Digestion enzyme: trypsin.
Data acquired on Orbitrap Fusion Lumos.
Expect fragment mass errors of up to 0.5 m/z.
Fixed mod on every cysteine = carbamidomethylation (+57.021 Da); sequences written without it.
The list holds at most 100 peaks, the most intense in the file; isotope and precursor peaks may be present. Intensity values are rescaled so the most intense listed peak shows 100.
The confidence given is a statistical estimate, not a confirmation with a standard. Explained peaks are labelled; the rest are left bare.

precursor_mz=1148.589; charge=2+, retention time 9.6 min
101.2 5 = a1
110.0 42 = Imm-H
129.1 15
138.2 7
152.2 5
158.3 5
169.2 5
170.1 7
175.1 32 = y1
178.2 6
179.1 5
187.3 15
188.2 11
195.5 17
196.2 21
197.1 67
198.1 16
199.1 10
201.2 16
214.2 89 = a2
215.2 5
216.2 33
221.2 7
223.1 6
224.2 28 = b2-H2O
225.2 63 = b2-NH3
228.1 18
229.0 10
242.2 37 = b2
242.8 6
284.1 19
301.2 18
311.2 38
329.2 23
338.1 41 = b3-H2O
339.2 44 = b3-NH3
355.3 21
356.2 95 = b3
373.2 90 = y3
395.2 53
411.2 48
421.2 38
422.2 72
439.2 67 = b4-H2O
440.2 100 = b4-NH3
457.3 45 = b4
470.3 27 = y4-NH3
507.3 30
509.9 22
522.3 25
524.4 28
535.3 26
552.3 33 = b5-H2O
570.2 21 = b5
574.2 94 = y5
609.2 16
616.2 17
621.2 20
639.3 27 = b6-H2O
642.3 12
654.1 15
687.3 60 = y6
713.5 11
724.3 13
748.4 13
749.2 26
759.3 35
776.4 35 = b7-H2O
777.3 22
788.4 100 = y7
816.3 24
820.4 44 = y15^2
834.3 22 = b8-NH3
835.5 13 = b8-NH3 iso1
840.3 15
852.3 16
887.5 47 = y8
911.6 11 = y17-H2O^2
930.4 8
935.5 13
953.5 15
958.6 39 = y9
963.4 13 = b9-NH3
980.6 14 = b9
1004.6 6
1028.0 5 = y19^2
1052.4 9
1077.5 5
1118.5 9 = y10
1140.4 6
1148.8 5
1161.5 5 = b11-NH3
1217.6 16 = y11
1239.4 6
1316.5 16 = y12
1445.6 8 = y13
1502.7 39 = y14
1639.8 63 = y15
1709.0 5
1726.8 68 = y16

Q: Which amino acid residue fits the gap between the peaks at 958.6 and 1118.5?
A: The observed gap, 159.9, agrees with the residue mass of cysteine (C) with carbamidomethylation, 160.0.

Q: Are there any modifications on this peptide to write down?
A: No, there is none to report.

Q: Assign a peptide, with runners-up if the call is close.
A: {"QINTLSHGEVVCAVTISNPTR": 0.99}